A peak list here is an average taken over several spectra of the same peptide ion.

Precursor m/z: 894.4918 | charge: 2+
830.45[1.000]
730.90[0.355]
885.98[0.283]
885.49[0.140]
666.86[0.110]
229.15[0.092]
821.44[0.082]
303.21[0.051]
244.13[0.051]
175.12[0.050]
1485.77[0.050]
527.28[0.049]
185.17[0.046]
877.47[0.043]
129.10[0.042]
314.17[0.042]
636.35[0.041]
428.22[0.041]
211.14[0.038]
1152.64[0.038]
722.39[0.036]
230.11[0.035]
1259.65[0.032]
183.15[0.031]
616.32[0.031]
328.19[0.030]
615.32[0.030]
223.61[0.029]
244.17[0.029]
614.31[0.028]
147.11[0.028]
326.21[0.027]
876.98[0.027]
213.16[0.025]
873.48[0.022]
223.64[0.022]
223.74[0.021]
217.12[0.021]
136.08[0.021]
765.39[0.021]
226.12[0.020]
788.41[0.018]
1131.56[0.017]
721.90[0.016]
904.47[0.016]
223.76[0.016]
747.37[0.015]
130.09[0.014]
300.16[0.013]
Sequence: LVDAINQLREGFERK
Match confidence: high
Calculated mass: 1786.9690 Da
Intensity explained: 42%
Backbone bonds with an ion: 6 of 14
Protein's organism: Escherichia coli
Fragment ions:
129.10: y1-H2O
130.09: y1-NH3
147.11: y1
185.17: a2
213.16: b2
300.16: int DAI
303.21: y2
328.19: b3
636.35: y5
721.90: y12-H2O(2+)
722.39: y12-NH3(2+)
730.90: y12(2+)
747.37: y6-H2O
765.39: y6
788.41: y13(2+)
821.44: b14(2+)
885.49: precursor-H2O(2+)
885.98: precursor-NH3(2+)
904.47: y7-NH3
1152.64: b10
1259.65: y10-NH3
1485.77: b13

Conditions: The sample is from Escherichia coli. MS/MS fragmentation: HCD.